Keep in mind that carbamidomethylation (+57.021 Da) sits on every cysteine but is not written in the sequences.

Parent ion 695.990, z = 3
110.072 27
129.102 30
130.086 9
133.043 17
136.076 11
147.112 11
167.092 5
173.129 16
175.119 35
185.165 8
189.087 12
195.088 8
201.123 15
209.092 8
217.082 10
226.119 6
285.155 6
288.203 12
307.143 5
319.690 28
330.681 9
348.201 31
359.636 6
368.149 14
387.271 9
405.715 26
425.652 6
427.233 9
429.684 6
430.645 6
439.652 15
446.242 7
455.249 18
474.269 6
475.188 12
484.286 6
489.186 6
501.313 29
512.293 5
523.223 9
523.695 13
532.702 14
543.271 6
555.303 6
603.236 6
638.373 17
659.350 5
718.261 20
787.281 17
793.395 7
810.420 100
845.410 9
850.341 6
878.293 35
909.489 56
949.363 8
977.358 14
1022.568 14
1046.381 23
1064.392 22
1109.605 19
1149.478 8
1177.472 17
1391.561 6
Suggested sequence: DTDRDDCVSLVDGHNVLR
Posterior probability: 99%
Intensity explained: 78%
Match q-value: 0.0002
From protein: Angiotensinogen (ANGT, B5X4A7)
Position in protein: 144-161
Taxon: Salmo salar
Observed mass: 2084.948 Da
Fragment matches: 175.119 (y1), 288.203 (y2), 387.271 (y3), 501.313 (y4), 638.373 (y5), 319.690 (y5(2+)), 348.201 (y6(2+)), 810.420 (y7), 405.715 (y7(2+)), 909.489 (y8), 455.249 (y8(2+)), 1022.568 (y9), 1109.605 (y10), 555.303 (y10(2+)), 217.082 (b2), 603.236 (b5), 718.261 (b6), 359.636 (b6(2+)), 878.293 (b7), 439.652 (b7(2+)), 977.358 (b8), 489.186 (b8(2+)), 1064.392 (b9), 532.702 (b9(2+)), 1177.472 (b10), 1391.561 (b12), 484.286 (y4-NH3), 793.395 (y7-NH3), 446.242 (y8-H2O(2+)), 430.645 (b7-H2O(2+)), 1046.381 (b9-H2O), 523.695 (b9-H2O(2+)), 189.087 (a2), 949.363 (a8), 1149.478 (a10), 167.092 (int GH-CO), 173.129 (int SL-CO), 195.088 (int GH), 201.123 (int SL), 110.072 (imm(H)), 133.043 (imm(C(cam)))

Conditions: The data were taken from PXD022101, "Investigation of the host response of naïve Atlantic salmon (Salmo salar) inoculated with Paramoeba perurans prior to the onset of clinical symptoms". The sample originates from Salmo salar. The sample: material: blood serum. Enzyme used for proteolysis: trypsin. Instrument = Q Exactive; fragmentation = HCD.